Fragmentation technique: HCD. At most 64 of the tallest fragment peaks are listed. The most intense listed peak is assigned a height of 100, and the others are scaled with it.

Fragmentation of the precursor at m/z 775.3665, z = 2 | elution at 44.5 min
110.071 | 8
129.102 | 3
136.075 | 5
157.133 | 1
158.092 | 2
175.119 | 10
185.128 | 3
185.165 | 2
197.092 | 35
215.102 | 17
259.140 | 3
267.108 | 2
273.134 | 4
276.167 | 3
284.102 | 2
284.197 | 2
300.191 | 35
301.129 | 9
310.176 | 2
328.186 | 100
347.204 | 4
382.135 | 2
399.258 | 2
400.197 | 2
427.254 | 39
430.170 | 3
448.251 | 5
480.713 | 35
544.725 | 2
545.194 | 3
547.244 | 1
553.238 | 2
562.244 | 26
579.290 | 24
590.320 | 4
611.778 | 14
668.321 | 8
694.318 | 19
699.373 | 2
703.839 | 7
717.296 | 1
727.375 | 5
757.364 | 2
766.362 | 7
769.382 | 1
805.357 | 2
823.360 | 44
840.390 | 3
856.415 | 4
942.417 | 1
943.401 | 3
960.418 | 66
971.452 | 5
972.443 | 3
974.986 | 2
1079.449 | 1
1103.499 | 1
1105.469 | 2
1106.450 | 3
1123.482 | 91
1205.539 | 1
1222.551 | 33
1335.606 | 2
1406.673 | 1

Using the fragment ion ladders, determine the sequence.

The neutral mass is 1548.718 Da for the 2+ precursor at m/z 775.3665.

y-ion series, C-terminus onward, starting at 19.018 (water plus a proton):
y1 175.119: +156.101 = R
y2 276.167: +101.048 = T
y3 347.204: +71.037 = A
y4 448.251: +101.047 = T
y5 579.290: +131.039 = M
y6 694.318: +115.028 = D
y7 823.360: +129.042 = E
y8 960.418: +137.058 = H
y9 1123.482: +163.064 = Y
y10 1222.551: +99.069 = V
y12 1406.673: +184.122 = a gap, perhaps A + L/I
Final y -> MH+: 143.05 = T with the terminal +42.01

b ions: N-terminus first, starting mass one proton (1.007):
b2 215.102: +214.095 = a gap, perhaps D + V
b3 328.186: +113.084 = L/I
b4 427.254: +99.068 = V
b5 590.320: +163.066 = Y
b6 727.375: +137.055 = H
b7 856.415: +129.040 = E
b8 971.452: +115.037 = D

The complement of y 1406.673 lies 71.04 from b 215.102: A

Sequence matched: [Acetyl]-TALVYHEDMTATR (theoretical mass 1548.724 Da). The steps do not tell L from I, so the letters chosen there are not shown by the ladders.

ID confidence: almost certain
Fragment matches: 110.07: H immonium; 136.08: Y immonium; 157.13: int AL-CO; 158.09: y1-NH3; 175.12: y1; 185.13: int AL; 197.09: b2-H2O; 215.10: b2; 259.14: y2-NH3; 267.11: int HE; 273.13: int YH-CO; 276.17: y2; 284.20: int ALV; 300.19: a3; 301.13: int YH; 310.18: b3-H2O; 328.19: b3; 347.20: y3; 382.14: int HED; 399.26: a4; 400.20: int VYH; 427.25: b4; 430.17: int YHE; 448.25: y4; 480.71: y8++; 553.24: y9-H2O++; 562.24: y9++; 579.29: y5; 590.32: b5; 611.78: y10++; 668.32: y11++; 694.32: y6; 703.84: y12++; 727.38: b6; 766.36: prec-H2O++; 805.36: y7-H2O; 823.36: y7; 856.42: b7; 943.40: y8-NH3; 960.42: y8; 971.45: b8; 1105.47: y9-H2O; 1106.45: y9-NH3; 1123.48: y9; 1222.55: y10; 1406.67: y12